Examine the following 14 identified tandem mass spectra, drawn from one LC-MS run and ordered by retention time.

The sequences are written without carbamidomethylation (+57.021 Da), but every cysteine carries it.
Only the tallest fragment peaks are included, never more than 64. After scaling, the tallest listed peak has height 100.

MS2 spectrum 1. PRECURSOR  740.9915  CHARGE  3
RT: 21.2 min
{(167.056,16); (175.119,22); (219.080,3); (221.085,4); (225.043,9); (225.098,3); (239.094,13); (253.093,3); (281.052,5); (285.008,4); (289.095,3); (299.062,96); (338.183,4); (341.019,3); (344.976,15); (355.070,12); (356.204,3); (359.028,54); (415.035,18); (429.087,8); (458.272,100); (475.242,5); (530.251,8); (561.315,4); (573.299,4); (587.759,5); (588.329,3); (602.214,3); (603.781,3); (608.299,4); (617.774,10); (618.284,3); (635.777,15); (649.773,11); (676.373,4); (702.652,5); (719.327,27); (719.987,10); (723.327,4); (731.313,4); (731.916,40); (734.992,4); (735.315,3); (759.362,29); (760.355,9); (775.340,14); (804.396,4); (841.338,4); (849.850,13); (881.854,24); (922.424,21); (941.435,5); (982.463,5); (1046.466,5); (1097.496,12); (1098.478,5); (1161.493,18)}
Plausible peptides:
1. RAM[+15.9949]AEAEVGDDHYGEDPSVR picked at isotope +1, probability 90%
Monoisotopic mass: 2218.9549 Da
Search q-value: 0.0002
Observed mass: 2219.953 Da (M+1 peak)
Assignments: 175.119 is y1, 458.272 is y4, 530.251 is y9++, 573.299 is y5, 587.759 is y10++, 649.773 is b12++, 719.327 is parent-CH4SO+++, 723.327 is y13++, 731.313 is b13++, 734.992 is parent-NH3+++, 759.362 is y7, 775.340 is b7, 881.854 is b16++, 922.424 is y8, 982.463 is b10-CH4SO, 1046.466 is b10, 1161.493 is b11

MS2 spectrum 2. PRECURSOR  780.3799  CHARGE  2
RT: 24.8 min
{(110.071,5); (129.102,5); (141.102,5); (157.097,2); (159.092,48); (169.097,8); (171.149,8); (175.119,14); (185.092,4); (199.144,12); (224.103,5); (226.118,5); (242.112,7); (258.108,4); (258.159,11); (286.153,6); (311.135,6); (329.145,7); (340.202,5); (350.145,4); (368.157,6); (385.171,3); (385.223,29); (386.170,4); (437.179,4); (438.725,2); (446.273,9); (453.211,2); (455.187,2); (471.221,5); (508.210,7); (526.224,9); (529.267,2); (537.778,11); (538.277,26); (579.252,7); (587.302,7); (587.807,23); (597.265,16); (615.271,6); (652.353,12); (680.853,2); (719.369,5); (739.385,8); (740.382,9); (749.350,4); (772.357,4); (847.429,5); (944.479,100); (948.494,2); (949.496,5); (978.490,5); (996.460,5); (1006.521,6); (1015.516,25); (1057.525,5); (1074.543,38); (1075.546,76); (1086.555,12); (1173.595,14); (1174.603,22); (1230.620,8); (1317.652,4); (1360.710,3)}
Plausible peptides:
1. SGPSGSAAPGASADSLAR picked at isotope +1, probability 99%
Monoisotopic mass: 1557.7383 Da
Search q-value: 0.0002
Observed mass: 1558.745 Da (M+1 peak)
Assignments: 175.119 is y1, 224.103 is b3-H2O, 226.118 is internal-APG, 242.112 is b3, 311.135 is b4-H2O, 329.145 is b4, 368.157 is b5-H2O, 386.170 is b5, 446.273 is y4, 455.187 is b6-H2O, 471.221 is internal-PSGSAA, 526.224 is b7-H2O, 587.302 is y13++, 587.807 is y13++ isotope, 597.265 is b8-H2O, 615.271 is b8, 719.369 is y7, 847.429 is y9, 944.479 is y10, 1015.516 is y11, 1086.555 is y12, 1173.595 is y13, 1174.603 is y13 isotope, 1230.620 is y14, 1317.652 is y15

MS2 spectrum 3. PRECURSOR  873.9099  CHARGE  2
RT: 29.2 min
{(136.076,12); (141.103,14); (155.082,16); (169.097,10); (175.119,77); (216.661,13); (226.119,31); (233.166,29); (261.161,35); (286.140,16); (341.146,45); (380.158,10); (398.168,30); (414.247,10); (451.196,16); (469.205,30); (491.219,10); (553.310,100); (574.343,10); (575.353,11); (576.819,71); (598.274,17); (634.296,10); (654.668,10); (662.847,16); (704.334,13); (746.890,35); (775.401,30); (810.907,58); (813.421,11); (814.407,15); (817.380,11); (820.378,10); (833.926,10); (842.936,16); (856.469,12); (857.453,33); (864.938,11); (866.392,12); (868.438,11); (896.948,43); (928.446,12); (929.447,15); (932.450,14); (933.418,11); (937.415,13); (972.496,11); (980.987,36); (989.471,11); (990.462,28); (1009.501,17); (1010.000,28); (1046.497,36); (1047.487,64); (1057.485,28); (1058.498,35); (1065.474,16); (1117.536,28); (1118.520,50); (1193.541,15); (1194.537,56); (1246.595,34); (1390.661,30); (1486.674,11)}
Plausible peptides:
1. VDAAGSGAAGGLDAAASGGDR picked at isotope +1, probability 90%
Monoisotopic mass: 1744.7976 Da
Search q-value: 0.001
Observed mass: 1745.805 Da (M+1 peak)
Assignments: 175.119 is y1, 286.140 is b3, 491.219 is y5, 704.334 is y8, 932.450 is y10, 989.471 is y11, 1046.497 is y12, 1117.536 is y13

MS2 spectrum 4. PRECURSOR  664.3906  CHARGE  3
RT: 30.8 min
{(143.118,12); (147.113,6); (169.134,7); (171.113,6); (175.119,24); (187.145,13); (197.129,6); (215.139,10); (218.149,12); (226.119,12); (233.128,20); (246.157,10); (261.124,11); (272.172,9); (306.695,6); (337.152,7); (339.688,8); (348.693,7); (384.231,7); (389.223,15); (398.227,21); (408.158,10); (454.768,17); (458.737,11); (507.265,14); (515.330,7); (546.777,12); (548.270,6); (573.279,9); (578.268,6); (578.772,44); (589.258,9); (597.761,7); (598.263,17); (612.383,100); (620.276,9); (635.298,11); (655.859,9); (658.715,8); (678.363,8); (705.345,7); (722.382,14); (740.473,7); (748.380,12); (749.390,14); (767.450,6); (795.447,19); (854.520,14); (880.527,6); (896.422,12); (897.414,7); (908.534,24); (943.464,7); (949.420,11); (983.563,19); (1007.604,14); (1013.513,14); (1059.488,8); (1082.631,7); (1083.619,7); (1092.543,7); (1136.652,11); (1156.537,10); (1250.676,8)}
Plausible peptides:
1. TRHTLSVLVENKPGVLAR picked at isotope +1, probability 99%
Monoisotopic mass: 1989.1483 Da
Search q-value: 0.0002
Observed mass: 1990.150 Da (M+1 peak)
Assignments: 175.119 is y1, 187.145 is internal-TL-CO, 197.129 is internal-TL-H2O, 215.139 is internal-TL, 246.157 is y2, 306.695 is y6++, 339.688 is b6-H2O++, 348.693 is b6++, 389.223 is b7-H2O++, 398.227 is b7++, 454.768 is b8++, 515.330 is y5, 612.383 is y6, 678.363 is b6-H2O, 740.473 is y7, 767.450 is a7, 795.447 is b7, 854.520 is y8, 908.534 is b8, 983.563 is y9, 1007.604 is b9, 1082.631 is y10, 1136.652 is b10, 1250.676 is b11

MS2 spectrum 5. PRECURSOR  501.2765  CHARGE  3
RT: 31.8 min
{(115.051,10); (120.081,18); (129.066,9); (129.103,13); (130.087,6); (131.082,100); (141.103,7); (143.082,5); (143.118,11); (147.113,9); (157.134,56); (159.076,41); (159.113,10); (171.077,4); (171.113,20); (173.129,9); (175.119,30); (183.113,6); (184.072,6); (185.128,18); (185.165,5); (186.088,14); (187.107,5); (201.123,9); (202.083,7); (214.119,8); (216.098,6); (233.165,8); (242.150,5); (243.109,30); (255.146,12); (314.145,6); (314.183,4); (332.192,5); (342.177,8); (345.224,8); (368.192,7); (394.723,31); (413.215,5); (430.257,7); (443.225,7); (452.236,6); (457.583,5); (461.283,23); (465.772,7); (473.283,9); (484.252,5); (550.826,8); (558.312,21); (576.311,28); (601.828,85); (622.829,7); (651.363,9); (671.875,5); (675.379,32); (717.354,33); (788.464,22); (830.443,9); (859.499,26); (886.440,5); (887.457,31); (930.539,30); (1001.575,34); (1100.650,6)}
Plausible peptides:
1. SAGGQVAAALVDTGKR picked at isotope +1, probability 99%
Monoisotopic mass: 1499.8056 Da
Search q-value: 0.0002
Observed mass: 1500.808 Da (M+1 peak)
Assignments: 131.082 is a2, 159.076 is b2, 175.119 is y1, 186.088 is internal-AGG, 214.119 is internal-AAA, 216.098 is b3, 242.150 is internal-VAA, 243.109 is internal-GGQ, 314.145 is internal-AGGQ, 342.177 is internal-GGQV, 430.257 is y8++, 461.283 is y4, 465.772 is y9++, 550.826 is y11++, 576.311 is y5, 671.875 is y14++, 675.379 is y6, 788.464 is y7, 859.499 is y8, 930.539 is y9, 1001.575 is y10, 1100.650 is y11

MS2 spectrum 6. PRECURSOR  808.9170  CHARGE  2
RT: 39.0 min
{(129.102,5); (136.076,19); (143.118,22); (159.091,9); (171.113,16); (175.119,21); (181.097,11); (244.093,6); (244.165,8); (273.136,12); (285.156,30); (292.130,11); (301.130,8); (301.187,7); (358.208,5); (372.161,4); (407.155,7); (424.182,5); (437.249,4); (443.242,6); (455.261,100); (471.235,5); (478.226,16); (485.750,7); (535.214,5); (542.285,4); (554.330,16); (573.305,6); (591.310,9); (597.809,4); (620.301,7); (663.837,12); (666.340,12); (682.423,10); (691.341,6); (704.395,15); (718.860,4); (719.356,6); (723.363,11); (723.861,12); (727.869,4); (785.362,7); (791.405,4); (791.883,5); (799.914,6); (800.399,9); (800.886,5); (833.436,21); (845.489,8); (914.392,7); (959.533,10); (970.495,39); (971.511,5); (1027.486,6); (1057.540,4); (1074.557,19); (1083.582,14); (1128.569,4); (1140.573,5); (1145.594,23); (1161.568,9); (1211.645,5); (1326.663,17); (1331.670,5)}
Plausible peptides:
1. GINWADNYKVPGGPK picked at isotope +1, probability 99%
Monoisotopic mass: 1614.8154 Da
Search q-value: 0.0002
Observed mass: 1615.819 Da (M+1 peak)
Assignments: 129.102 is y1-H2O, 136.076 is immonium Y, 143.118 is a2, 159.091 is immonium W, 171.113 is b2, 244.165 is y2, 273.136 is internal-NW-CO, 285.156 is b3, 301.130 is internal-NW, 301.187 is y3, 358.208 is y4, 443.242 is a4, 455.261 is y5, 471.235 is b4, 554.330 is y6, 573.305 is y11++, 666.340 is y12++, 682.423 is y7, 723.363 is y13++, 723.861 is y13++ isotope, 845.489 is y8, 959.533 is y9, 1057.540 is y10-NH3, 1074.557 is y10, 1128.569 is y11-NH3, 1145.594 is y11, 1161.568 is b10, 1331.670 is y12

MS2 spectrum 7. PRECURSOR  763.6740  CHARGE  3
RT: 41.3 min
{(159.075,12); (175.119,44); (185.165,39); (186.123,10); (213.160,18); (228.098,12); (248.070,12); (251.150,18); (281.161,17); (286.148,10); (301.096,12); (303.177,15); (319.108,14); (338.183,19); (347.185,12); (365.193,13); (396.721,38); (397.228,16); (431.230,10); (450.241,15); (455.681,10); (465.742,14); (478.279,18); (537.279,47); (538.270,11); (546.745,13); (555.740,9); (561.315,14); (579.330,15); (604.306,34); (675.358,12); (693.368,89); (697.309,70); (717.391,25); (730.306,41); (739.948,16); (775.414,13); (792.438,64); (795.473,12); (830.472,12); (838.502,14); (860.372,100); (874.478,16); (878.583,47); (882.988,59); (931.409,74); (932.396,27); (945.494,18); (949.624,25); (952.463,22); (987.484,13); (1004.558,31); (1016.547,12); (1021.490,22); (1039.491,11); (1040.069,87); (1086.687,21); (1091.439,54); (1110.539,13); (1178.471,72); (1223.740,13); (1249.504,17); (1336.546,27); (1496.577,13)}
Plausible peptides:
1. HLNLTNVCSASCAYCSFQR picked at isotope +1, probability 99%
Monoisotopic mass: 2286.9932 Da
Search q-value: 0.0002
Observed mass: 2288.000 Da (M+1 peak)
Assignments: 159.075 is internal-SA, 175.119 is y1, 248.070 is internal-CS, 251.150 is b2, 281.161 is b5-H2O++, 286.148 is y2-NH3, 301.096 is internal-CSA-H2O, 303.177 is y2, 319.108 is internal-CSA, 338.183 is b6-H2O++, 347.185 is b6++, 365.193 is b3, 396.721 is b7++, 450.241 is y3, 478.279 is b4, 537.279 is y4, 561.315 is b5-H2O, 579.330 is b5, 675.358 is b6-H2O, 693.368 is b6, 697.309 is y5, 775.414 is b7-NH3, 792.438 is b7, 860.372 is y6, 931.409 is y7, 952.463 is b8, 1021.490 is b9-H2O, 1039.491 is b9, 1091.439 is y8, 1110.539 is b10, 1178.471 is y9, 1249.504 is y10, 1336.546 is y11, 1496.577 is y12

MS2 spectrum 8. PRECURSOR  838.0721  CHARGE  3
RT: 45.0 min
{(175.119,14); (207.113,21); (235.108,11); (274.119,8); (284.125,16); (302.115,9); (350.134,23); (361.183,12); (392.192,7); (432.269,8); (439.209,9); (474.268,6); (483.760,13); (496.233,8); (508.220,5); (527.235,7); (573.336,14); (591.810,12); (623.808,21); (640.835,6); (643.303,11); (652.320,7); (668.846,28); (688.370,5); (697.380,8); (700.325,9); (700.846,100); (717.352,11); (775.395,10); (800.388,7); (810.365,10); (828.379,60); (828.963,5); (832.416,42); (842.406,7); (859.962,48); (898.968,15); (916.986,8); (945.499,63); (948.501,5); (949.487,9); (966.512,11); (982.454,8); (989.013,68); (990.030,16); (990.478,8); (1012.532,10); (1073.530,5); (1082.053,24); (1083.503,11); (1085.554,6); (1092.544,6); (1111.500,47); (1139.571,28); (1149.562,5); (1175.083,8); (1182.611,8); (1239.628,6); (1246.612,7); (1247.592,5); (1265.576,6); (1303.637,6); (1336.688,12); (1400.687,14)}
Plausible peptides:
1. AMVHGFGQPGEPGPGM[+15.9949]LGSDVIGER picked at isotope +1, probability 90%
Monoisotopic mass: 2510.1682 Da
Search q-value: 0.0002
Observed mass: 2511.194 Da (M+1 peak)
Assignments: 175.119 is y1, 284.125 is internal-PGE, 302.115 is internal-PGM[+15.9949], 361.183 is y3, 439.209 is b4, 474.268 is y4, 496.233 is b5, 573.336 is y5, 591.810 is y12-CH4SO++, 623.808 is y12++, 643.303 is b6, 652.320 is y13++, 668.846 is y14-CH4SO++, 688.370 is y6, 700.325 is b7, 700.846 is y14++, 775.395 is y7, 800.388 is a8, 810.365 is b8-H2O, 828.379 is b8, 832.416 is y8, 842.406 is y17++, 945.499 is y9, 982.454 is b10, 1083.503 is a11, 1085.554 is y11-CH4SO, 1092.544 is y10, 1111.500 is b11, 1149.562 is y11, 1182.611 is y12-CH4SO, 1239.628 is y13-CH4SO, 1246.612 is y12, 1265.576 is b13, 1303.637 is y13, 1336.688 is y14-CH4SO, 1400.687 is y14

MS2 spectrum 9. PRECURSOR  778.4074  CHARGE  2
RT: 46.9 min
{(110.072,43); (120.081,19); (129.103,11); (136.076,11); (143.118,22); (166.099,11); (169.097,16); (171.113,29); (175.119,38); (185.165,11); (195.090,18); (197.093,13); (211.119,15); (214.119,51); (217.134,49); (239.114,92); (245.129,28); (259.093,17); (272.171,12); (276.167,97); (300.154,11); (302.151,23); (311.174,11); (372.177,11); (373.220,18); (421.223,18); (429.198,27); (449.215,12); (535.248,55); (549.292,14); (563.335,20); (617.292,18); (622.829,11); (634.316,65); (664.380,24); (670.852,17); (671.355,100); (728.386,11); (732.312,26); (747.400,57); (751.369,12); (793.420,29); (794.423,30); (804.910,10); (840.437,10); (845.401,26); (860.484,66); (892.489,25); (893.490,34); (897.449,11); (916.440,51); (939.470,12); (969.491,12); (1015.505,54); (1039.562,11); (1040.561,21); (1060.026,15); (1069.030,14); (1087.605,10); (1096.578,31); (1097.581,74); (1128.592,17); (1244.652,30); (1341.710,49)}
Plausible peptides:
1. VNPFGFVETPYRK picked at isotope +2, probability 90%
Monoisotopic mass: 1552.8038 Da
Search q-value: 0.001
Observed mass: 1554.800 Da (M+2 peak)
Assignments: 120.081 is immonium F, 129.103 is y1-H2O, 136.076 is immonium Y, 197.093 is b2-NH3, 214.119 is b2, 311.174 is b3, 563.335 is y4, 664.380 is y5, 670.852 is y11++, 671.355 is y11++ isotope, 793.420 is y6, 794.423 is y6 isotope, 892.489 is y7, 893.490 is y7 isotope, 1039.562 is y8, 1040.561 is y8 isotope, 1096.578 is y9, 1097.581 is y9 isotope

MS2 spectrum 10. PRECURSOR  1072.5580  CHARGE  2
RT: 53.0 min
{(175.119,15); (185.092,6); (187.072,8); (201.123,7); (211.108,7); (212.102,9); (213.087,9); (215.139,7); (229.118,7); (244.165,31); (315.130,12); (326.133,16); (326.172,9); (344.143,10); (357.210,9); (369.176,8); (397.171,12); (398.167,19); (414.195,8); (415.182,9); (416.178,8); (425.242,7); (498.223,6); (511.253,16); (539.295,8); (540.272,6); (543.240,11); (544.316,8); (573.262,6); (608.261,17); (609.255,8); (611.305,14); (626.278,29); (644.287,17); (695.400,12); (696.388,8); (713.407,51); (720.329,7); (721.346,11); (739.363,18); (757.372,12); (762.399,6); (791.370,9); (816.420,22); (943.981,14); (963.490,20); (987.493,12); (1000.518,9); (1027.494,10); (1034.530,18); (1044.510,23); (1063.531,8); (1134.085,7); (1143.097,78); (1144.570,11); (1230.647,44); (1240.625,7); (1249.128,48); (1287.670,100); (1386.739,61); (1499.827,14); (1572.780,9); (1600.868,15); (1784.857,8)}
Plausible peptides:
1. EVDAQTIVGPVAFGSQSNVPK picked at isotope +1, probability 99%
Monoisotopic mass: 2142.0957 Da
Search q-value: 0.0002
Observed mass: 2143.101 Da (M+1 peak)
Assignments: 187.072 is internal-DA, 201.123 is a2, 211.108 is b2-H2O, 215.139 is internal-TI, 229.118 is b2, 244.165 is y2, 315.130 is internal-DAQ, 326.133 is b3-H2O, 344.143 is b3, 397.171 is b4-H2O, 414.195 is internal-VDAQ, 415.182 is b4, 416.178 is internal-DAQT, 543.240 is b5, 626.278 is b6-H2O, 644.287 is b6, 739.363 is b7-H2O, 757.372 is b7, 816.420 is y8, 963.490 is y9, 1034.530 is y10, 1230.647 is y12, 1287.670 is y13, 1386.739 is y14, 1499.827 is y15, 1600.868 is y16

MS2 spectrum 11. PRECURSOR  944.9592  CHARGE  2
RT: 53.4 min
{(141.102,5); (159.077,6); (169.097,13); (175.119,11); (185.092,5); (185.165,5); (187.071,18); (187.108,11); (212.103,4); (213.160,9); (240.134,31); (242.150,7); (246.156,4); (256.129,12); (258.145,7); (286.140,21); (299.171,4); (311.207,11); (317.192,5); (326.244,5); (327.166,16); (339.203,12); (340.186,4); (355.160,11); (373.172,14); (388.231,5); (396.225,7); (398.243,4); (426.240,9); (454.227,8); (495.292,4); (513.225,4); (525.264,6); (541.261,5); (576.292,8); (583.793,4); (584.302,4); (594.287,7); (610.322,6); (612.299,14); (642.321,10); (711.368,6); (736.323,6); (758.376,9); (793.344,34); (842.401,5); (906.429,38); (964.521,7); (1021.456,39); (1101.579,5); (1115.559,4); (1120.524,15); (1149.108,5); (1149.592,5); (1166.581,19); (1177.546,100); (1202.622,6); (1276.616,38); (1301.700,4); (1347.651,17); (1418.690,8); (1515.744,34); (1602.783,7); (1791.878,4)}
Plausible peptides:
1. DAVSPAAVGVDIGCGMAAAR picked at isotope +1, probability 99%
Monoisotopic mass: 1886.8979 Da
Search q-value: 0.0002
Observed mass: 1887.904 Da (M+1 peak)
Assignments: 141.102 is internal-PA-CO, 159.077 is a2, 169.097 is internal-PA, 175.119 is y1, 185.092 is internal-SP, 187.071 is b2, 187.108 is internal-VS, 240.134 is internal-PAA, 242.150 is internal-AAV, 246.156 is y2, 256.129 is internal-SPA, 258.145 is a3, 286.140 is b3, 299.171 is internal-AAVG, 317.192 is y3, 327.166 is internal-SPAA, 339.203 is internal-PAAV, 355.160 is b4-H2O, 373.172 is b4, 388.231 is y4, 396.225 is internal-PAAVG, 495.292 is internal-PAAVGV, 541.261 is b6, 576.292 is y6, 584.302 is a7, 594.287 is b7-H2O, 612.299 is b7, 711.368 is b8, 736.323 is y7, 758.376 is y16++, 793.344 is y8, 906.429 is y9, 1021.456 is y10, 1120.524 is y11, 1177.546 is y12, 1276.616 is y13, 1347.651 is y14, 1418.690 is y15, 1515.744 is y16, 1602.783 is y17

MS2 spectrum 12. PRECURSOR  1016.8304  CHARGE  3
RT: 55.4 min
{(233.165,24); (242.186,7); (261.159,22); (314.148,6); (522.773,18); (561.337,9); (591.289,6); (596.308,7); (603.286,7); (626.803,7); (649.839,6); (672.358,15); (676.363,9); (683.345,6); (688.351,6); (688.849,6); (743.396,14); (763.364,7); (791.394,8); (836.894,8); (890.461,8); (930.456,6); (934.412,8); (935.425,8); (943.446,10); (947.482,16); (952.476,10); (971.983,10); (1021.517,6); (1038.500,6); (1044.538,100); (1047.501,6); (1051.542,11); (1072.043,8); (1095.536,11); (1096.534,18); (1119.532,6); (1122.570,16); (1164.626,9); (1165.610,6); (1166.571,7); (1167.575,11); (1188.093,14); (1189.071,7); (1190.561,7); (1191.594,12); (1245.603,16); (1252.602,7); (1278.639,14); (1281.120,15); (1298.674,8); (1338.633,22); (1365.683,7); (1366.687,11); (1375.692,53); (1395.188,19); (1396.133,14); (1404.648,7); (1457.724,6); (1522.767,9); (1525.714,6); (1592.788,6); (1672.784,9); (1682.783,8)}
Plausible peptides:
1. LKDMDVDGVHAALCFPSFPGFAGGVFHR picked at isotope +1, probability 99%
Monoisotopic mass: 3046.4582 Da
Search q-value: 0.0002
Observed mass: 3047.469 Da (M+1 peak)
Assignments: 242.186 is b2, 522.773 is y10++, 591.289 is b11++, 596.308 is y11++, 603.286 is b5, 626.803 is b12++, 672.358 is y6, 683.345 is b13++, 688.351 is y13++, 688.849 is y13++ isotope, 743.396 is y7, 763.364 is b14++, 836.894 is b15++, 890.461 is y8, 930.456 is y9-NH3, 947.482 is y9, 1044.538 is y10, 1191.594 is y11, 1252.602 is b12, 1278.639 is y12, 1365.683 is b13, 1366.687 is b13 isotope, 1375.692 is y13, 1522.767 is y14, 1525.714 is b14, 1672.784 is b15, 1682.783 is y15

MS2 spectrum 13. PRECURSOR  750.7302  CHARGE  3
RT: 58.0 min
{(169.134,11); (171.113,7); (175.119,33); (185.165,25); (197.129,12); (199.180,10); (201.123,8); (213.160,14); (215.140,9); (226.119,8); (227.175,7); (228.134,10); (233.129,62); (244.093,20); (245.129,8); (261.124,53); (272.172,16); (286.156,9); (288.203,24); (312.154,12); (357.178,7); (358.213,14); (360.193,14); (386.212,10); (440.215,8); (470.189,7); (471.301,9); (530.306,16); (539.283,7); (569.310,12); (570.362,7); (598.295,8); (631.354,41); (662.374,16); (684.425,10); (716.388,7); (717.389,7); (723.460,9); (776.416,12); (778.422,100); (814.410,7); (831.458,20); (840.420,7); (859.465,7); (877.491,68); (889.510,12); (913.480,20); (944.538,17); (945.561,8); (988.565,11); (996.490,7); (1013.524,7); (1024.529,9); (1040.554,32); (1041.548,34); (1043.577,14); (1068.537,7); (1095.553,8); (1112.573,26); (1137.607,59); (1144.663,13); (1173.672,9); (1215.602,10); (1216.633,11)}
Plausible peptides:
1. VPFLLNNDAGAPYVFTQNLR picked at isotope +1, probability 99%
Monoisotopic mass: 2248.1641 Da
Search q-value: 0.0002
Observed mass: 2249.169 Da (M+1 peak)
Assignments: 169.134 is a2, 175.119 is y1, 197.129 is b2, 199.180 is internal-LL-CO, 226.119 is internal-GAP, 227.175 is internal-LL, 228.134 is internal-LN, 233.129 is internal-PY-CO, 244.093 is internal-DAG, 245.129 is internal-PF, 261.124 is internal-PY, 288.203 is y2, 358.213 is internal-PFL, 360.193 is internal-PYV, 471.301 is internal-PFLL, 530.306 is y4, 569.310 is y9++, 570.362 is b5, 631.354 is y5, 778.422 is y6, 840.420 is y15++, 877.491 is y7, 913.480 is b8, 1040.554 is y8, 1041.548 is y8 isotope, 1095.553 is b11-NH3, 1112.573 is b11, 1137.607 is y9

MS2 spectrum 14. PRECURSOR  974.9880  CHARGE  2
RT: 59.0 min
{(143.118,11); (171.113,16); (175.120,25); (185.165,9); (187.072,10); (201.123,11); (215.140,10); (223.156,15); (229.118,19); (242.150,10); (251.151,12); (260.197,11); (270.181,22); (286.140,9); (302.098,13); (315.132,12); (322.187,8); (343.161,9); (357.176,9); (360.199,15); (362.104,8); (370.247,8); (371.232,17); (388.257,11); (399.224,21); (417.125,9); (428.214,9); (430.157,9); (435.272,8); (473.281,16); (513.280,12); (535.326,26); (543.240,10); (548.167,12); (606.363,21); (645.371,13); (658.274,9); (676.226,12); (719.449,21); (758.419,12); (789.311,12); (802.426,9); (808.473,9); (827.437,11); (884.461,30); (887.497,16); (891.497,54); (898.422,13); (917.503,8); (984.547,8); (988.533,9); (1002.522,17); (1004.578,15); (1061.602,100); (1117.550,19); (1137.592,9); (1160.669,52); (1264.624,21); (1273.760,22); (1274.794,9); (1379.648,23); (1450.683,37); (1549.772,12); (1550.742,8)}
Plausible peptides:
1. GLVEVADFDDELTALANR picked at isotope +1, probability 99%
Monoisotopic mass: 1946.9585 Da
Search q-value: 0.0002
Observed mass: 1947.961 Da (M+1 peak)
Assignments: 143.118 is a2, 171.113 is b2, 175.120 is y1, 270.181 is b3, 286.140 is internal-VAD, 360.199 is y3, 371.232 is a4, 399.224 is b4, 473.281 is y4, 645.371 is y6, 887.497 is y8, 1002.522 is y9, 1117.550 is y10, 1264.624 is y11, 1379.648 is y12, 1450.683 is y13

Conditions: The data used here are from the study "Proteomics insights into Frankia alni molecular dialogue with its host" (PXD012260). Sampled organism(s): Frankia alni ACN14a. Recorded for this sample: strain: ACN14a. The proteins underwent trypsin digestion. Acquisition instrument: Q Exactive.